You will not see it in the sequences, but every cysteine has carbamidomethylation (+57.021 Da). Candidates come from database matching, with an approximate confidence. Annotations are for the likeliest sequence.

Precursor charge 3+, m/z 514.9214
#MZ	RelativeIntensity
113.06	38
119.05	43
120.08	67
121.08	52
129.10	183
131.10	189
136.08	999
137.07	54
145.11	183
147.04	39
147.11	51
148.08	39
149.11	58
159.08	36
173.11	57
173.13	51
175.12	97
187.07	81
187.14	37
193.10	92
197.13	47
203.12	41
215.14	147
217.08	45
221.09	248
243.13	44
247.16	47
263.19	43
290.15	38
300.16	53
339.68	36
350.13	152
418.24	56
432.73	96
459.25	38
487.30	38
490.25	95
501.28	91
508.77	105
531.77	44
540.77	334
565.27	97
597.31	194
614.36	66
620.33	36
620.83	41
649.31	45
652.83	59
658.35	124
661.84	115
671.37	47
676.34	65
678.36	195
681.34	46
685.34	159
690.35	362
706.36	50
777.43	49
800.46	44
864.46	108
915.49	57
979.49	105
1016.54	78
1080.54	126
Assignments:
y1: 175.12
y2: 290.15
y3: 418.24
y4: 565.27
y5: 678.36
y5++: 339.68
y6: 777.43
y7: 864.46
y7++: 432.73
y8: 979.49
y8++: 490.25
y9: 1080.54
y9++: 540.77
y10++: 597.31
y11++: 661.84
y12++: 690.35
b2: 221.09
b3: 350.13
y4-CH4SO: 501.28
y5-CH4SO: 614.36
y7-CH4SO: 800.46
y8-CH4SO: 915.49
y9-CH4SO: 1016.54
y9-CH4SO++: 508.77
y9-H2O++: 531.77
y11-H2O++: 652.83
y12-CH4SO++: 658.35
y12-H2O++: 681.34
a2: 193.10
GE-CO internal: 159.08
GE internal: 187.07
IT-CO internal: 187.14
IT-H2O internal: 197.13
IT internal: 215.14
TD internal: 217.08
EI internal: 243.13
GEI internal: 300.16
immonium Y: 136.08
Putative peptide: YGEITDSVIM[Oxidation]KDR (0.99)
Mods: oxidation on M10 | Theoretical neutral mass: 1541.7396 Da | Mass error: +1.8 ppm | Backbone bonds with an ion: 12 of 12 | Precursor neutral mass: 1541.742 Da

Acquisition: The material is from Arabidopsis thaliana. The sample: material: aerial parts; treatment: wind 4 m/s for 5 min; genotype: MKK1-TurboID transgenic. Measurements were performed with Orbitrap Fusion Lumos as the instrument.